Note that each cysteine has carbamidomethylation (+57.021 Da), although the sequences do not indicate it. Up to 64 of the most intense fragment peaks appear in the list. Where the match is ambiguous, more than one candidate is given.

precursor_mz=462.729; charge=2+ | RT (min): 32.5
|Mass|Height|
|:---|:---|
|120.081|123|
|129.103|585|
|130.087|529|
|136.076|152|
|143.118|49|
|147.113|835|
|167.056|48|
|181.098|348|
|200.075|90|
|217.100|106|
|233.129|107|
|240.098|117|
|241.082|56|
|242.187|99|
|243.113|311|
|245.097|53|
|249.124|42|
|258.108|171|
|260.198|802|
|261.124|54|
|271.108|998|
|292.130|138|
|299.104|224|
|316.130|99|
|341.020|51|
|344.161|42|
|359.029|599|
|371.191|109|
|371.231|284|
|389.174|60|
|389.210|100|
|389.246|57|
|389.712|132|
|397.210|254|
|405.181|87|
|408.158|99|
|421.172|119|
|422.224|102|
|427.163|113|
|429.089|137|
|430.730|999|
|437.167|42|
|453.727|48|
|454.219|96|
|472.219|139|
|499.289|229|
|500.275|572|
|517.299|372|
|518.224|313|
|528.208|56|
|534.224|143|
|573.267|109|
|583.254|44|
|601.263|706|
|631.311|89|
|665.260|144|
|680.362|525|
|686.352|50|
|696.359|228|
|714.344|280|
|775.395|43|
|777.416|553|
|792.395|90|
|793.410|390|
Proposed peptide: M[Oxidation]PYQEIK
Confidence: 0.99
PTMs: oxidation on M1
Elemental formula: C41H65N9O13S
Theoretical neutral mass: 923.4423 Da
Source protein: Protein diaphanous homolog 1 (DIAPH1, O60610)
Position in protein: 869-875
Protein's organism: Homo sapiens
Measured neutral mass: 923.443 Da
Residues the ladder does not order: Q4-E5
What each peak is: 129.103 (y1-H2O), 130.087 (y1-NH3), 136.076 (imm(Y)), 147.113 (y1), 181.098 (b2-CH4SO), 217.100 (a2), 242.187 (y2-H2O), 245.097 (b2), 260.198 (y2), 344.161 (b3-CH4SO), 371.191 (int QEI), 371.231 (y3-H2O), 389.210 (y6++), 408.158 (b3), 421.172 (int YQE), 430.730 (precursor-CH4SO++), 453.727 (precursor-H2O++), 454.219 (precursor-NH3++), 472.219 (b4-CH4SO), 499.289 (y4-H2O), 500.275 (y4-NH3), 517.299 (y4), 518.224 (int PYQE), 601.263 (b5-CH4SO), 631.311 (int PYQEI), 665.260 (b5), 680.362 (y5), 714.344 (b6-CH4SO), 777.416 (y6)

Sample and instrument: Sample: Homo sapiens. Protein cleavage by trypsin. Acquired with HCD fragmentation.